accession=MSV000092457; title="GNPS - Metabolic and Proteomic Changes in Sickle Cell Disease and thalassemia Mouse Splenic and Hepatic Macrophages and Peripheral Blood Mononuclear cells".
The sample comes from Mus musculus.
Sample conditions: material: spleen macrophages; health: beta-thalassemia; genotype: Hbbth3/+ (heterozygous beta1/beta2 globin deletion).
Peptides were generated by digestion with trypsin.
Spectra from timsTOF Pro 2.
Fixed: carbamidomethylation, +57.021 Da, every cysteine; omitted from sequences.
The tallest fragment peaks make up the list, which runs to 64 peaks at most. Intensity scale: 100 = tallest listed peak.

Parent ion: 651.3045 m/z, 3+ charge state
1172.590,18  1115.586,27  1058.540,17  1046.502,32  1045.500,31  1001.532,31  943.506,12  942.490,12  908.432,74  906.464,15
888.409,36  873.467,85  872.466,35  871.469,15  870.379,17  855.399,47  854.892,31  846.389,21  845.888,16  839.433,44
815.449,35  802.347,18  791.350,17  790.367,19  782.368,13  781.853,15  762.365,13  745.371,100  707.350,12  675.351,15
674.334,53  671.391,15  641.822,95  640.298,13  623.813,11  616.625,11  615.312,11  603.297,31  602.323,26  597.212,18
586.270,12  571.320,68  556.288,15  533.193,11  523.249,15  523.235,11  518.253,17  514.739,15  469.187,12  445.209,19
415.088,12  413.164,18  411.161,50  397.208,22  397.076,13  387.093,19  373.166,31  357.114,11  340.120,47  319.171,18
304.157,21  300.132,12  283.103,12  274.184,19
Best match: DKEGYNSIHYAAAYGHR (prob. 90%)
Calculated mass: 1950.8973 Da; Explained intensity: 34%; Backbone bonds with an ion: 7 of 16; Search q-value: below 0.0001; Taxon: Mus musculus; Order not fixed by the main ion series: D1-K2, G4-I8, A13-R17
Peaks accounted for: 603.30 = y5, 674.33 = y6, 745.37 = y7, 908.43 = y8, 1045.50 = y9, 523.25 = y9(2+), 790.37 = y14(2+), 854.89 = y15(2+), 373.17 = b3, 586.27 = y5-NH3, 514.74 = y9-NH3(2+), 781.85 = y14-NH3(2+), 845.89 = y15-H2O(2+), 413.16 = b4-NH3, 846.39 = y15-H2O(2+)+i, 855.40 = y15(2+)+i, 1046.50 = y9+i